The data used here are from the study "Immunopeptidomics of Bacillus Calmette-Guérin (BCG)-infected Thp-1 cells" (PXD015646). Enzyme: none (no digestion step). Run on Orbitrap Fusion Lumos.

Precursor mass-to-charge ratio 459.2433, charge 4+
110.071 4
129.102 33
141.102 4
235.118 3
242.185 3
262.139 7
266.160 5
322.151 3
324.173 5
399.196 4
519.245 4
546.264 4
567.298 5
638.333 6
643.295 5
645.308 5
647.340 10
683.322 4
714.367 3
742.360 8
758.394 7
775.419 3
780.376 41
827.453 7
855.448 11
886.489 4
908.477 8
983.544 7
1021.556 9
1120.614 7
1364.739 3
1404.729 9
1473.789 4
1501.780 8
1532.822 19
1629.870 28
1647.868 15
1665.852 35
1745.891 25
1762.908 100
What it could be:
1. APSRNGMVLKPHFHKD: very strong, 99%
Calculated mass: 1832.9468 Da
Precursor error: -1.5 ppm
Intensity explained: 61%
Bond coverage: 10 of 15
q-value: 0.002
Protein match: Large ribosomal subunit protein eL13 (RPL13, P26373)
Protein positions: 2-17
Annotation:
110.071 imm. H
141.102 a(2)
235.118 int(PH)
242.185 int(LK)
262.139 y(2)
266.160 int(HK)
399.196 y(3)
519.245 int(PHFH)
546.264 y(4)
643.295 int(PSRNGM)
647.340 int(PHFHK)
683.322 y(5)
780.376 y(6)
908.477 y(7)
1021.556 y(8)
1120.614 y(9)
1404.729 y(12)-H2O
1665.852 y(14)
1745.891 y(15)-NH3
1762.908 y(15)